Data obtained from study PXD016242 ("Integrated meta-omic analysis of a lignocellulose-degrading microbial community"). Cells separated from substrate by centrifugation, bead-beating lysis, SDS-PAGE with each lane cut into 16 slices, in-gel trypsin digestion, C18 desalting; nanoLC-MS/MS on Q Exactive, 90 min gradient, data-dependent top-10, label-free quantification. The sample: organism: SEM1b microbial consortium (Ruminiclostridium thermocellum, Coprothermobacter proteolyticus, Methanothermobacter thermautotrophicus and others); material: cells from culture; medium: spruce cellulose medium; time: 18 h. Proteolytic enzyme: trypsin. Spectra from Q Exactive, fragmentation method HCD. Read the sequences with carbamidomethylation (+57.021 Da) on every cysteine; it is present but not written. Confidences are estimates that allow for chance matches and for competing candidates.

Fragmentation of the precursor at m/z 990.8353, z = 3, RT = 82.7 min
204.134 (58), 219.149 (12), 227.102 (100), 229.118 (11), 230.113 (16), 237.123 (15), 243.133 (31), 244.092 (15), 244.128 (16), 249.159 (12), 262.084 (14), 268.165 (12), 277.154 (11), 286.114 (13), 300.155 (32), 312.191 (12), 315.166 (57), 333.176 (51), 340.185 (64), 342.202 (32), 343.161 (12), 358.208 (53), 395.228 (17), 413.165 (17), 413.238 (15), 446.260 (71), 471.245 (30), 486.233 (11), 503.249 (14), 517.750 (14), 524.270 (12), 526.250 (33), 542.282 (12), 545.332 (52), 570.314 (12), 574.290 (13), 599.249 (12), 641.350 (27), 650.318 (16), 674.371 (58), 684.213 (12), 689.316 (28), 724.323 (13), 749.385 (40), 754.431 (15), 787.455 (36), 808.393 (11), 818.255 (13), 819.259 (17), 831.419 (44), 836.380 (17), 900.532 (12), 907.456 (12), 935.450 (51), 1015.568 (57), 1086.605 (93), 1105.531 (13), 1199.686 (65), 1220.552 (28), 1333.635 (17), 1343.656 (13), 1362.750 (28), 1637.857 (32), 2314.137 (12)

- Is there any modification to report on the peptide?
  The answer is yes: deamidation on N1.

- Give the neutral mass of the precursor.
  (m/z − 1.00728) × 3 = 2969.484 Da.

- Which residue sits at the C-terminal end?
  Lysine, K.

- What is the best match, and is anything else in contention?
  N[Deamidated]APEIYFVGNNISSTYIADLLEVIEGK (95%)

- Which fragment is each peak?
    204.134 y_2
  227.102 int. PE
  229.118 int. DL
  243.133 int. EI
  249.159 int. IY-CO
  277.154 int. IY
  286.114 int. GNN
  300.155 int. IAD
  315.166 y_3-H2O
  333.176 y_3
  340.185 int. PEI
  342.202 int. DLL
  413.165 b_4
  413.238 int. IADL
  446.260 y_4
  471.245 int. DLLE
  503.249 int. PEIY
  526.250 b_5
  545.332 y_5
  650.318 int. PEIYF
  674.371 y_6
  689.316 b_6
  749.385 int. PEIYFV
  787.455 y_7
  836.380 b_7
  900.532 y_8
  907.456 a_8
  935.450 b_8
  1015.568 y_9
  1086.605 y_10
  1199.686 y_11
  1220.552 b_11
  1333.635 b_12
  1362.750 y_12
  1637.857 y_15

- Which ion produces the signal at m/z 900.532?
  mz=900.532; ion=y_8; description=the last 8 residues (LLEVIEGK), charge 1+

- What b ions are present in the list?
  b4, b5, b6, b7, b8, b11 and b12.

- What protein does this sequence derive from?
  Glucose-6-phosphate isomerase (pgi, A3DBX9, Acetivibrio thermocellus), residues 109 to 135.

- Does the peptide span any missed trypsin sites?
  Missed cleavages: none.